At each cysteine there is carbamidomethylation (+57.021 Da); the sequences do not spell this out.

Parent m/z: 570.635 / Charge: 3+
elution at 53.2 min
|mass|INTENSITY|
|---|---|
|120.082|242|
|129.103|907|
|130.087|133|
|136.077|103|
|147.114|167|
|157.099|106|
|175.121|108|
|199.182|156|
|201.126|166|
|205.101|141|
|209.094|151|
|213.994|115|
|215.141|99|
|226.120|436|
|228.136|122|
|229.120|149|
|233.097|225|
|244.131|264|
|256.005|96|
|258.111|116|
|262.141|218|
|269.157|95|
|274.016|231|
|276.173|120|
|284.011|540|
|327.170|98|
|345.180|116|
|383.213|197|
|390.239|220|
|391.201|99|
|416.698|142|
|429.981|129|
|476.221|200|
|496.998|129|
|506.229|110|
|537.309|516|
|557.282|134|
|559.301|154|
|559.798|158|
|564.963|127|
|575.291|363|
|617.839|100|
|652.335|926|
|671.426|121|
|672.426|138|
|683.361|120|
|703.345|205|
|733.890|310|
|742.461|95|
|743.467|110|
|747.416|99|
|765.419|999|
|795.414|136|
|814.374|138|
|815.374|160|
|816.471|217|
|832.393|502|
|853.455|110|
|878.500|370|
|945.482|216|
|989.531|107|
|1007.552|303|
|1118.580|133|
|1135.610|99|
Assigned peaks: 147.114 (y1 +K); 262.141 (y2 +D); 390.239 (y3 +K); 537.309 (y4 +F); 269.157 (y4 2+); 652.335 (y5 +D); 765.419 (y6 +L); 383.213 (y6 2+); 878.500 (y7 +L); 1007.552 (y8 +E); 1135.610 (y9 +Q); 617.839 (y10 2+ +V); 683.361 (y11 2+ +M); 733.890 (y12 2+ +T); 244.131 (b2 +DK); 345.180 (b3 +T); 476.221 (b4 +M); 575.291 (b5 +V); 703.345 (b6 +Q); 832.393 (b7 +E); 416.698 (b7 2+); 945.482 (b8 +L); 129.103 (y1-H2O); 130.087 (y1-NH3); 747.416 (y6-H2O); 989.531 (y8-H2O); 1118.580 (y9-NH3); 559.301 (y9-H2O 2+); 559.798 (y9-NH3 2+); 226.120 (b2-H2O); 327.170 (b3-H2O); 557.282 (b5-H2O); 814.374 (b7-H2O); 815.374 (b7-NH3); 564.963 (prec-NH3 3+); 201.126 (int. LD-CO); 205.101 (int. TM-CO); 228.136 (int. VQ); 229.120 (int. LD); 233.097 (int. TM); 258.111 (int. QE); 276.173 (int. FK); 391.201 (int. DFK); 506.229 (int. DFKD); 120.082 (immonium F)
Suggested sequence: DKTMVQELLDFKDK
ID confidence: 99%
Intensity explained: 79%
From protein: Cullin-4B (CUL4B, Q13620)
Precursor neutral mass: 1708.883 Da
Stretches of unproven order: D1-K2

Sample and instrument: This one is from Homo sapiens. Protease: trypsin. The spectra were recorded with HCD fragmentation.